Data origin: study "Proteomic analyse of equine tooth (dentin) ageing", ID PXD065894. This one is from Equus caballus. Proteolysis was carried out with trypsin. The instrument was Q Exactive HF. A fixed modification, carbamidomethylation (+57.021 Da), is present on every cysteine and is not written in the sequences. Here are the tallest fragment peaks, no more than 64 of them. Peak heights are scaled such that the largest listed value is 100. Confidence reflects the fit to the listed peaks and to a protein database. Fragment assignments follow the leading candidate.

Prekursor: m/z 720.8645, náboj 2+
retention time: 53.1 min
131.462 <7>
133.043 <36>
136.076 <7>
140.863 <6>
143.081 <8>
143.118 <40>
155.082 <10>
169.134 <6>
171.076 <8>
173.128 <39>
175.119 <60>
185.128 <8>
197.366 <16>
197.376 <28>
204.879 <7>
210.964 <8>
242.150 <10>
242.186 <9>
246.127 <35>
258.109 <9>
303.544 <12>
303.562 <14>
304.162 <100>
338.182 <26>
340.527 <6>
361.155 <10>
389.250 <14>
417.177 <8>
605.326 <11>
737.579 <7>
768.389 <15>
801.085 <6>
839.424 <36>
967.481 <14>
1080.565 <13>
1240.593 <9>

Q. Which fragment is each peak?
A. y1 175.119; a2 173.128; immonium C(cam) 133.043; y7 839.424; y6 768.389; y3 389.250; y8 967.481; y9 1080.565; y5 605.326; b3 361.155; y10 1240.593; immonium Y 136.076

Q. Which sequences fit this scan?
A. TVCLQAYTDLTR
P(correct): 99%
Competing matches: none in contention

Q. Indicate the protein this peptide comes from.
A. Pentraxin family member (CRP, F6PZG1), residues 53 to 64.

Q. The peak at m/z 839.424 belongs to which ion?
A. Ion y7 is the peak at m/z 839.424: the last 7 residues (AYTDLTR), charge 1+.

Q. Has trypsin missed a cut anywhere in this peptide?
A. Zero missed sites.